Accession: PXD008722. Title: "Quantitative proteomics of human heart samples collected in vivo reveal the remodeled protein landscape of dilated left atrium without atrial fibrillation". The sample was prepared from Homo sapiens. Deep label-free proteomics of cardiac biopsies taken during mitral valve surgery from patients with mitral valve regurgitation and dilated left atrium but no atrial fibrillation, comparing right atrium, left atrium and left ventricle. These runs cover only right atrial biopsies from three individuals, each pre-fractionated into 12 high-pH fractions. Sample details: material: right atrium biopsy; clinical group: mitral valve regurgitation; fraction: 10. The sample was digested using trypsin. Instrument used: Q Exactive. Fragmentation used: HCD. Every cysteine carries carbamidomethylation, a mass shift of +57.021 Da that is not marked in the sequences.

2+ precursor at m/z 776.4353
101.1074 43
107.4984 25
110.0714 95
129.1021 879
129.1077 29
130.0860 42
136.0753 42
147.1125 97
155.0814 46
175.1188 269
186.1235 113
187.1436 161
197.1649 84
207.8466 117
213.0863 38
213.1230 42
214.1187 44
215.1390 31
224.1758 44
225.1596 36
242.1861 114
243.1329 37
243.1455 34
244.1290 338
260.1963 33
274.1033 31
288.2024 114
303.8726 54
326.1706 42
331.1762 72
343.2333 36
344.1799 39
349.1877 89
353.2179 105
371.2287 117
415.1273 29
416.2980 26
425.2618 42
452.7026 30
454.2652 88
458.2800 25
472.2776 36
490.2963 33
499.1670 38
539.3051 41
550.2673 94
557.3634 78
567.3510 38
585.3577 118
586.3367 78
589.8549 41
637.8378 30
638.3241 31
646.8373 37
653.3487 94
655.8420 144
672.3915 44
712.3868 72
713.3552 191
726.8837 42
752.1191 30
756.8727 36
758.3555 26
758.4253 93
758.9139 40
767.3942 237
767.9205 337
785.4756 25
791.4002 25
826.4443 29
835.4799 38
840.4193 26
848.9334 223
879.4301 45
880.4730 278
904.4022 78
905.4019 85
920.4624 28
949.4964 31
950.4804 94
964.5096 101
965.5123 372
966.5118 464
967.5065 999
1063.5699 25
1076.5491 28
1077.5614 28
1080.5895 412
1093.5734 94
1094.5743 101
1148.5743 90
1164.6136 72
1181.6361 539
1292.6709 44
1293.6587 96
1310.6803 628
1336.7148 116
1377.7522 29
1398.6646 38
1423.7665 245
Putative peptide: KLETLSLNNNHLR - 99%
Modifications: none | Molecular formula: C66H114N22O21 | Calculated monoisotopic mass: 1550.8529 Da | Explained intensity: 55% | Source protein: Leucine-rich repeat-containing protein 57 (LRRC57, Q8N9N7) | Taxon: Homo sapiens | Precursor neutral mass: 1550.856 Da
Fragment ions: a1 at 101.1074 | immonium H at 110.0714 | y1 at 175.1188 | TL-CO internal at 187.1436 | TL internal at 215.1390 | b2-H2O at 224.1758 | b2-NH3 at 225.1596 | b2 at 242.1861 | LE internal at 243.1329 | y2 at 288.2024 | LET-H2O internal at 326.1706 | a3 at 343.2333 | LET internal at 344.1799 | b3-H2O at 353.2179 | b3 at 371.2287 | y3 at 425.2618 | b4-H2O at 454.2652 | b4 at 472.2776 | y4 at 539.3051 | a5 at 557.3634 | b5-H2O at 567.3510 | b5 at 585.3577 | y11-H2O^2+ at 646.8373 | y5 at 653.3487 | y11^2+ at 655.8420 | b6 at 672.3915 | y12^2+ at 712.3868 | y6 at 767.3942 | precursor-NH3^2+ at 767.9205 | b7 at 785.4756 | y7 at 880.4730 | y8-H2O at 949.4964 | y8-NH3 at 950.4804 | y8 at 967.5065 | y9-NH3 at 1063.5699 | y9 at 1080.5895 | y10-NH3 at 1164.6136 | y10 at 1181.6361 | y11-H2O at 1292.6709 | y11-NH3 at 1293.6587 | y11 at 1310.6803 | b12 at 1377.7522 | y12 at 1423.7665